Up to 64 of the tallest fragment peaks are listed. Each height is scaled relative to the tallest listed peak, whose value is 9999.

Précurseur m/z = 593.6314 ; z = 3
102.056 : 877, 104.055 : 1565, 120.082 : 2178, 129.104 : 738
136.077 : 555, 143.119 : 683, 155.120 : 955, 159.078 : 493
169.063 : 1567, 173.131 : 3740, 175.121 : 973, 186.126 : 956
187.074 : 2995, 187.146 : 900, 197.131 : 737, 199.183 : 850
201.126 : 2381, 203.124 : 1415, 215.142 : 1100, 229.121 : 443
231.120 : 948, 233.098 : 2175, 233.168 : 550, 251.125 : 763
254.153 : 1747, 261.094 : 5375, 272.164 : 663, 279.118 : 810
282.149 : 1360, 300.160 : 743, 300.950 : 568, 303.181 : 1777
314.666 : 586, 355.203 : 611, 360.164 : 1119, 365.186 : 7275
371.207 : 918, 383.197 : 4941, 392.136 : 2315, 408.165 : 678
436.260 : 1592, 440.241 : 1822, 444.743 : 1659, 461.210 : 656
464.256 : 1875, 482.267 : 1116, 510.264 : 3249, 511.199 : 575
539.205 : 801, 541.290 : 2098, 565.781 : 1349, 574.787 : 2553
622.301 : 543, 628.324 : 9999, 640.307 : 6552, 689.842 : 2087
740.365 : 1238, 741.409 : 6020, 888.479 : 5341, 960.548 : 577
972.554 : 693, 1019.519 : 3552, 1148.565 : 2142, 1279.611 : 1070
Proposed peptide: EGLTVMEMFISTHGAR
Estimated confidence: 99%
Runners-up: n/a
Mods: none | Elemental formula: C76H123N21O24S2 | Precursor error: +13.1 ppm | Measured neutral mass: 1777.872 Da
Annotation:
mz,ion
628.324,y6
640.307,y11++
741.409,y7
261.094,int(ME)
888.479,y8
383.197,b4-H2O
173.131,int(TV-CO)
1019.519,y9
510.264,y9++
187.074,b2
574.787,y10++
201.126,int(TV)
392.136,int(MEM)
120.082,Imm-F
233.098,int(ME-CO)
1148.565,y10
541.290,y5
689.842,y12++
440.241,y4
303.181,y3
444.743,y8++
169.063,b2-H2O
104.055,Imm-M
203.124,int(VM-CO)
282.149,b3-H2O
565.781,y10-H2O++
740.365,y13++
360.164,int(VME)
482.267,b5-H2O
215.142,int(LT)
1279.611,y11
175.121,y1
231.120,int(VM)
371.207,y7++
187.146,int(LT-CO)
102.056,a1
279.118,int(MF)
539.205,int(MEMF)
251.125,int(MF-CO)
300.160,b3
197.131,int(LT-H2O)
408.165,int(EMF)
272.164,a3
461.210,int(TVME)
314.666,y6++
159.078,a2

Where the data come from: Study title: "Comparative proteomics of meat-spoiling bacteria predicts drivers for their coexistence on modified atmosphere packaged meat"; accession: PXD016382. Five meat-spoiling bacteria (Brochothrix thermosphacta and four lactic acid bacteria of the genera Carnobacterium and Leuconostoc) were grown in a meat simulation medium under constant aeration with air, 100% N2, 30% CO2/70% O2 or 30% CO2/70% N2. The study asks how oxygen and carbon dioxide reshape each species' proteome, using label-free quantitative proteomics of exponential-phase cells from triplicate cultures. Conditions of this sample: material: bacterial cells; medium: meat simulation medium; time: exponential growth phase. Digestion enzyme: trypsin. The mass spectrometer used was Q Exactive HF-X, with HCD as the fragmentation method.